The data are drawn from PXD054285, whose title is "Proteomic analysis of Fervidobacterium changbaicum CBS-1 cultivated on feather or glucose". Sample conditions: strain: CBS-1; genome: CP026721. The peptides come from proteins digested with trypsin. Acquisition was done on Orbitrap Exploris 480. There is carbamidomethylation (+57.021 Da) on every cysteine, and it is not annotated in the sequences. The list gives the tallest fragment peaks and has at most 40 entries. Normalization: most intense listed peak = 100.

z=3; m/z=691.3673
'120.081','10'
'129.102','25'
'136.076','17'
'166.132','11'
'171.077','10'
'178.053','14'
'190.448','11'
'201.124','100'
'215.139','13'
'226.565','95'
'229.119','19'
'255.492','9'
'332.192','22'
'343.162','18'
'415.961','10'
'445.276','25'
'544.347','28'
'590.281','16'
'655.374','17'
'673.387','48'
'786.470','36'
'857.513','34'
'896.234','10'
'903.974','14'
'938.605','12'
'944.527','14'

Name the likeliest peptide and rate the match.
1. DINAKLEENTSAIEVLNAK (0.99)

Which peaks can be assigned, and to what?
332.192 is y3; 445.276 is y4; 544.347 is y5; 673.387 is y6; 786.470 is y7; 857.513 is y8; 944.527 is y9; 229.119 is b2; 343.162 is b3; 655.374 is b6; 129.102 is y1-H2O; 201.124 is a2

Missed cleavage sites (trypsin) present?
Cleavage did not occur after K5; the total is 1.

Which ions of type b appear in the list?
b2, b3 and b6.

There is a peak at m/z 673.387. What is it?
m/z 673.387: y6, the last 6 residues (EVLNAK), charge 1+.

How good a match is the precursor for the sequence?
The theoretical value, m/z 691.3672, yields a relative error of +0.2 ppm.